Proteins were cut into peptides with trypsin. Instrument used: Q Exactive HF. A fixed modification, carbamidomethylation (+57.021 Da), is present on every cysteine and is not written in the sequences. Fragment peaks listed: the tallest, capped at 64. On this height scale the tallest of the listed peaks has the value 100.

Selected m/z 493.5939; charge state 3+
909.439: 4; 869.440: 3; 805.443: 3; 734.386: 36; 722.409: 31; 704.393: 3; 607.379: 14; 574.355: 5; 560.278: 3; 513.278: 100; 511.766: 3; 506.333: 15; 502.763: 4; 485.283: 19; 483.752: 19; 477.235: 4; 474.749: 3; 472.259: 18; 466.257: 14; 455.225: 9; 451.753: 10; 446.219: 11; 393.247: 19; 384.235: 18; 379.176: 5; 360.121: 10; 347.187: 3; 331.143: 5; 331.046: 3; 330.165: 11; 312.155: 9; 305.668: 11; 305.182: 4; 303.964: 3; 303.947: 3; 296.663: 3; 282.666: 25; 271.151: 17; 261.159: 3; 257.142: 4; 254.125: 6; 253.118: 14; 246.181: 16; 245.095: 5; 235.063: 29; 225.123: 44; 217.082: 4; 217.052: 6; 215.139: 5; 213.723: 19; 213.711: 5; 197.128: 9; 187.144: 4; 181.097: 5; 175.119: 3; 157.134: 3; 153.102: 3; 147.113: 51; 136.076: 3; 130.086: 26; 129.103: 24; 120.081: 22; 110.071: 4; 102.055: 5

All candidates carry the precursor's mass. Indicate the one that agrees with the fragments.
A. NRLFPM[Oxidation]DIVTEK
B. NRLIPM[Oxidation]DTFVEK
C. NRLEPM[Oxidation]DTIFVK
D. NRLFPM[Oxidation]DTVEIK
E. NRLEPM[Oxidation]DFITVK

C (NRLEPM[Oxidation]DTIFVK). How many b and y ions match? 4 for A, 3 for B, 14 for C, 4 for D and 11 for E.

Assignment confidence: 99%
Annotation: {"102.055": "E immonium", "120.081": "F immonium", "129.103": "y1-H2O", "130.086": "y1-NH3", "147.113": "y1", "187.144": "int(TI-CO)", "197.128": "y3++", "215.139": "int(TI)", "217.082": "int(DT)", "245.095": "int(PM[Oxidation])", "246.181": "y2", "254.125": "b2-NH3", "257.142": "b4++", "261.159": "int(IF)", "271.151": "b2", "296.663": "b5-H2O++", "305.668": "b5++", "312.155": "int(DTI-H2O)", "330.165": "int(DTI)", "360.121": "int(PM[Oxidation]D)", "384.235": "b3", "393.247": "y3", "451.753": "y8-CH4SO++", "472.259": "parent-CH4SO+++", "474.749": "y8-H2O++", "477.235": "int(DTIF)", "483.752": "y8++", "485.283": "a4", "506.333": "y4", "513.278": "b4", "607.379": "y5", "704.393": "y6-H2O", "722.409": "y6", "805.443": "y7-CH4SO", "869.440": "y7", "909.439": "b8-CH4SO"}